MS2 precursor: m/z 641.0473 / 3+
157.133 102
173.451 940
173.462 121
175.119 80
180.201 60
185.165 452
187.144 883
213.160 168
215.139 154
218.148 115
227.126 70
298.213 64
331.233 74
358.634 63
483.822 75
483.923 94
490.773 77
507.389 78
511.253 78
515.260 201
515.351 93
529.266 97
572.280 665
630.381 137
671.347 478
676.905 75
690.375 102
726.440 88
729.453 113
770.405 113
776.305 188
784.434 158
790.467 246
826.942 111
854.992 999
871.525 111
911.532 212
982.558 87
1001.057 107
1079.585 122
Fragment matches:
mz,ion
185.17,a2
213.16,b2
218.15,y2
298.21,internal-AIL
331.23,y3
515.35,y5
630.38,y6
676.91,y12^2
726.44,y13^2
729.45,y7
790.47,y14^2
854.99,y15^2
911.53,y16^2
Putative IDs: {"VLEQVRPWALVDAILAK": "high, 99%"}
Chemical formula: C90H149N23O23
Error: +0.2 ppm
Bond coverage: 10 of 16
Neutral mass: 1920.120 Da

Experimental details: Recorded for this sample: material: cell lysate; treatment: vehicle (DMSO); time: 4 h. Enzyme used for proteolysis: trypsin. MS instrument: Orbitrap Fusion.